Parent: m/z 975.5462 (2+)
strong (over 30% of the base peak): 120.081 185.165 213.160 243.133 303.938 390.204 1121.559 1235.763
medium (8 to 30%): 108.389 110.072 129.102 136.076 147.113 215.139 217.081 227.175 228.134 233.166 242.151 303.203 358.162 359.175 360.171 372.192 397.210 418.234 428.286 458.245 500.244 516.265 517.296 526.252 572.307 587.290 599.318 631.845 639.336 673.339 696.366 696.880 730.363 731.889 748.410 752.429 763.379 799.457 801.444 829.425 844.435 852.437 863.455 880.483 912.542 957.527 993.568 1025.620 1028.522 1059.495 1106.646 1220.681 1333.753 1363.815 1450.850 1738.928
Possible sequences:
1. VITDSTLNLIQLLESYK [0.99]
Modifications: none
Calculated monoisotopic mass: 1949.0721 Da
Mass error: +2.9 ppm
Explained intensity: 27%
Backbone bonds with an ion: 12 of 16
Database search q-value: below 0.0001
Protein match: Tripartite motif-containing protein 16 (Trim16, Q99PP9)
Organism: Mus musculus
Residues whose order the peaks leave open: V1-I2, T3-S5, S15-Y16
Assigned peaks: y1-18 (129.102) | Y immonium (136.076) | y1 (147.113) | a2 (185.165) | b2 (213.160) | y3 (397.210) | b5 (516.265) | y4 (526.252) | y5 (639.336) | y6 (752.429) | b8 (844.435) | y7-17 (863.455) | y7 (880.483) | b9 (957.527) | y8 (993.568) | y9 (1106.646) | y10 (1220.681) | y11 (1333.753)

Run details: Sample species: Mus musculus. Sample conditions: genotype: wild type; health: healthy. enzyme=trypsin. These are HCD spectra acquired on Q Exactive HF-X.